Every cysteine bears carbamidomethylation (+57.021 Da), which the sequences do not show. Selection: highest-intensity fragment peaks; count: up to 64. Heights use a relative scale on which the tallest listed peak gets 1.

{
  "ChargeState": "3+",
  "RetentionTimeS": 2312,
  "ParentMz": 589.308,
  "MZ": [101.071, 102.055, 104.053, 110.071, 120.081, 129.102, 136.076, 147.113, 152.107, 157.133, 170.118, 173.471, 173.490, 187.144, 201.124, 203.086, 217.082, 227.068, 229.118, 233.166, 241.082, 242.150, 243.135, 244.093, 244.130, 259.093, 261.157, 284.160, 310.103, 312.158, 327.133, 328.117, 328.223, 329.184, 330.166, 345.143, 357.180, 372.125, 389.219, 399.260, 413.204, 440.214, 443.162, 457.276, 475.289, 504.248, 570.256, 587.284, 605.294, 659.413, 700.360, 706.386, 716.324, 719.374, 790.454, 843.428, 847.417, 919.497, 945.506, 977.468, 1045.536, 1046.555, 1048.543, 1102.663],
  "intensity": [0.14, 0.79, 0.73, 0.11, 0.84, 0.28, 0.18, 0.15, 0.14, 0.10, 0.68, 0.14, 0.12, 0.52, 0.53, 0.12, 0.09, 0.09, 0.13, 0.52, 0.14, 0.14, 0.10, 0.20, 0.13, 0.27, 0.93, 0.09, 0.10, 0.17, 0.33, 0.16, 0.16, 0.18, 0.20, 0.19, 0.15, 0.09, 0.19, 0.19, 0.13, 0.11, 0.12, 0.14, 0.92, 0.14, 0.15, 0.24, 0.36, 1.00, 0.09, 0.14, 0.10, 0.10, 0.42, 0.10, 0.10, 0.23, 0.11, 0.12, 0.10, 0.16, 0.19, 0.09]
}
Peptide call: FLQDTIEEMALK[hydroxyisobutyryl]NK (90%)
Modified residues: hydroxyisobutyrylation on K12
Calculated mass: 1764.8968 Da
Cleavages seen: 10 of 13
Residues whose order the peaks leave open: F1-L2, A10-L11, K12-N13
Identified fragments: immonium Q = 101.071; immonium E = 102.055; immonium M = 104.053; immonium F = 120.081; y(1)-H2O = 129.102; y(1) = 147.113; int MA = 203.086; int DT = 217.082; a(2) = 233.166; int EE-H2O = 241.082; int LQ = 242.150; int IE = 243.135; int QD = 244.093; y(2)-NH3 = 244.130; int EE = 259.093; b(2) = 261.157; int DTI-H2O = 312.158; int QDT-H2O = 327.133; int LK[hydroxyisobutyryl] = 328.223; int K[hydroxyisobutyryl]N = 329.184; int DTI = 330.166; int QDT = 345.143; int LQD = 357.180; b(3) = 389.219; int ALK[hydroxyisobutyryl] = 399.260; y(3)-H2O = 457.276; y(3) = 475.289; b(4) = 504.248; b(5)-H2O = 587.284; b(5) = 605.294; y(5) = 659.413; b(6)-H2O = 700.360; y(6) = 790.454; b(7) = 847.417; y(7) = 919.497; y(8) = 1048.543

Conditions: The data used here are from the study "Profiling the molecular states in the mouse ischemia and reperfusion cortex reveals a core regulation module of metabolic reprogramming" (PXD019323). The material is from Mus musculus. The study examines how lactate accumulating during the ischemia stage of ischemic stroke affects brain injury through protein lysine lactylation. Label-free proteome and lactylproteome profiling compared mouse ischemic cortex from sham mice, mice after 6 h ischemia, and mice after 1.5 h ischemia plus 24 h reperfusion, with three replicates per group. Protein cleavage by trypsin. Which instrument and fragmentation? Q Exactive Plus and HCD.